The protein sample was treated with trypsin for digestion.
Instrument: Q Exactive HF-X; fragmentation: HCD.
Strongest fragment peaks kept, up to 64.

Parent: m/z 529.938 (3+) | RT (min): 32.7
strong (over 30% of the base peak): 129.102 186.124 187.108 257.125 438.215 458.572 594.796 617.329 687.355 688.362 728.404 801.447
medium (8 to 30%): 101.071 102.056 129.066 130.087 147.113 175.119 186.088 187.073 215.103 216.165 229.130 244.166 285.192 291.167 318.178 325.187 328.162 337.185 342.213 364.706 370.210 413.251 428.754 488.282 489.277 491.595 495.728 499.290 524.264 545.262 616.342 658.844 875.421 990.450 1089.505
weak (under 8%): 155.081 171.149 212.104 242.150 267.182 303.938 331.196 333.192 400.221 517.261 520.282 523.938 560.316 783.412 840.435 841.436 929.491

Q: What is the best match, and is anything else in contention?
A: DVGKVVDSDRPEGSK [99%]

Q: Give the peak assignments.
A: 147.113 y1, 291.167 y3, 517.261 y5, 337.185 y6++, 875.421 y8, 438.215 y8++, 990.450 y9, 495.728 y9++, 545.262 y10++, 594.796 y11++, 658.844 y12++, 687.355 y13++, 458.572 y13+++, 491.595 y14+++, 215.103 b2, 400.221 b4, 499.290 b5, 129.102 y1-H2O, 130.087 y1-NH3, 187.108 a2, 523.938 parent-H2O+++, 524.264 parent-NH3+++, 285.192 internal-VGK, 102.056 immonium E
Likely interfering peptide: GAGAIAGASASPK/2 at m/z 529.29, with 129.066 b2, 186.088 b3, 244.166 y2, 257.125 b4, 331.196 y3, 370.210 b5, 617.329 y7, 688.362 y8, 801.447 y9